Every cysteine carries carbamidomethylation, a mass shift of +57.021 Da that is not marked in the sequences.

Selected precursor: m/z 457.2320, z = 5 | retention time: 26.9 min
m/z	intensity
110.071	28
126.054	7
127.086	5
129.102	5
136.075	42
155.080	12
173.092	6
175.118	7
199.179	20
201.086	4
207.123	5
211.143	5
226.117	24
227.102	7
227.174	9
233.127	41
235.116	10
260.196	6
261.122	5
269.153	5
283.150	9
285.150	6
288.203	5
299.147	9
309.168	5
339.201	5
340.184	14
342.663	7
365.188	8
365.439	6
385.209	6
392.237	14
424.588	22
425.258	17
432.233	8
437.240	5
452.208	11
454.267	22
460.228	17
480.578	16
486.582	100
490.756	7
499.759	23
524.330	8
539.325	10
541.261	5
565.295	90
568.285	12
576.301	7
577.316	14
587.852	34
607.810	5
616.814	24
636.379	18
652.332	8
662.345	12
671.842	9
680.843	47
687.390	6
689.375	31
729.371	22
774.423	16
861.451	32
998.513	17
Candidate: LPEPQPYPGAPHHSSYVHLR [99%]
Formula: C105H152N30O28; Theoretical neutral mass: 2281.1392 Da; Error: -6.8 ppm; Intensity explained: 68%; Backbone bonds with an ion: 18 of 19; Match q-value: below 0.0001; Organism: Homo sapiens; Measured neutral mass: 2281.124 Da
Identified fragments: {"486.582": "y13 3+", "565.295": "b5", "680.843": "y12 2+", "136.075": "imm(Y)", "233.127": "internal-PY-CO", "861.451": "y7", "110.071": "imm(H)", "616.814": "y10 2+", "226.117": "internal-PQ", "499.759": "y8 2+", "729.371": "y13 2+", "425.258": "y3", "460.228": "internal-PGAPH", "998.513": "y8", "774.423": "y6", "340.184": "b3", "155.080": "internal-PG", "568.285": "y9 2+", "662.345": "b6", "452.208": "internal-PEPQ", "235.116": "internal-PH", "671.842": "y12-H2O 2+", "652.332": "y11 2+", "524.330": "y4", "227.102": "internal-PE", "175.118": "y1", "490.756": "y8-H2O 2+", "687.390": "y5", "211.143": "b2", "207.123": "internal-PH-CO", "607.810": "y10-H2O 2+", "437.240": "b4", "288.203": "y2", "261.122": "internal-PY", "127.086": "internal-PG-CO"}

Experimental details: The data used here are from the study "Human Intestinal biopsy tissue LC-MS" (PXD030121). Taxon: Homo sapiens. Sample details: material: colon biopsy tissue; clinical group: severe ulcerative colitis; treatment: none (no infliximab history). Protein digestion was performed with trypsin. Fragmentation by HCD; spectra measured on Orbitrap Exploris 480.